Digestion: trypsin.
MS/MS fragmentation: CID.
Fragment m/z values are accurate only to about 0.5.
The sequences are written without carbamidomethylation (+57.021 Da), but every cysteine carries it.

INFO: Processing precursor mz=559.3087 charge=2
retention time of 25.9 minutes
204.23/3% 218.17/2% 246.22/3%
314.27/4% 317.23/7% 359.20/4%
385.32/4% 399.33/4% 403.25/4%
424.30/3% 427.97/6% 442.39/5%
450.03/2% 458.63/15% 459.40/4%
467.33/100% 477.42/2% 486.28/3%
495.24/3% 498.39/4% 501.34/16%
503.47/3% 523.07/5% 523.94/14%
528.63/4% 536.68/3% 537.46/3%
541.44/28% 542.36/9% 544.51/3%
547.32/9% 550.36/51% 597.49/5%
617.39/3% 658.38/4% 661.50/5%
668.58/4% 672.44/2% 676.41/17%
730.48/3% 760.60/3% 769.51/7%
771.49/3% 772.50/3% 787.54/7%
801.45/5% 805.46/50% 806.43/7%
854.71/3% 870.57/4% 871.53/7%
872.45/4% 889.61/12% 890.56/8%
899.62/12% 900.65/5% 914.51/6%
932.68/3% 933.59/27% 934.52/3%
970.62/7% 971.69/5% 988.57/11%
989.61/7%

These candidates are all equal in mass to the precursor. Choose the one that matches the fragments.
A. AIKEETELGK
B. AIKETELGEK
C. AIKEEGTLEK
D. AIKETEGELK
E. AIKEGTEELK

Answer: A (AIKEETELGK).

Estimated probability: 0.99
What each peak is:
- 204.23: y2
- 317.23: y3
- 424.30: b4-H2O
- 442.39: b4
- 467.33: y8²⁺
- 523.94: y9²⁺
- 547.32: y5
- 550.36: prec-H2O²⁺
- 658.38: y6-H2O
- 672.44: b6
- 676.41: y6
- 801.45: b7
- 805.46: y7
- 806.43: y7 iso1
- 914.51: b8
- 933.59: y8
- 934.52: y8 iso1